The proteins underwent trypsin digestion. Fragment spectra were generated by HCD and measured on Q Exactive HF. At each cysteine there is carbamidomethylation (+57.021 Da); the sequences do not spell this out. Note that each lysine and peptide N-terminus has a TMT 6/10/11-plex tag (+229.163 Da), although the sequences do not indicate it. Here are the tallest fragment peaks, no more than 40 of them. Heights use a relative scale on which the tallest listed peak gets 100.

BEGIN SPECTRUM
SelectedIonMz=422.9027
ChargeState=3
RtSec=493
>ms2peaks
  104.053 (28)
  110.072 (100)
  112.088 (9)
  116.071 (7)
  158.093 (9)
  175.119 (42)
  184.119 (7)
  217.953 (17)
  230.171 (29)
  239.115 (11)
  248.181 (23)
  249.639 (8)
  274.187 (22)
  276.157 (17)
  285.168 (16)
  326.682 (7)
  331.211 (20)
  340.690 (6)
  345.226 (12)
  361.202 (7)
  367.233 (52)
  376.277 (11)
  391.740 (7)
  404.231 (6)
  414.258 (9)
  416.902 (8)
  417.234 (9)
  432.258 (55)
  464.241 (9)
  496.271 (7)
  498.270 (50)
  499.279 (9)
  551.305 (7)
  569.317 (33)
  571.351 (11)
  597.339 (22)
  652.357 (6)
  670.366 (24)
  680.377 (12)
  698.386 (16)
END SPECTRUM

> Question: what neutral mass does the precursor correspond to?
That works out to 1265.686 Da: (m/z − 1.00728) × 3.

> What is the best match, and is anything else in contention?
#1 HMVTHTGVR (firm)

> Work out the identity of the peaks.
175.119 [y1+]; 274.187 [y2+]; 331.211 [y3+]; 432.258 [y4+]; 569.317 [y5+]; 670.366 [y6+]; 367.233 [b1+]; 184.119 [b1++]; 498.270 [b2+]; 249.639 [b2++]; 597.339 [b3+]; 698.386 [b4+]; 158.093 [y1-NH3+]; 551.305 [y5-H2O+]; 276.157 [y5-H2O++]; 652.357 [y6-H2O+]; 326.682 [y6-H2O++]; 680.377 [b4-H2O+]; 340.690 [b4-H2O++]; 416.902 [parent-H2O+++]; 239.115 [int TH]; 104.053 [immonium M]; 110.072 [immonium H]; 112.088 [immonium R-NH3]; 230.171 [cleaved tag]; 417.234 [parent-H2O+++ isotope]

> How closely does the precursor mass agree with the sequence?
By calculation the m/z is 422.9028, which means an error of -0.2 ppm.

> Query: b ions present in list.
b1, b2, b3 and b4.

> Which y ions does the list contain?
y1, y2, y3, y4, y5 and y6.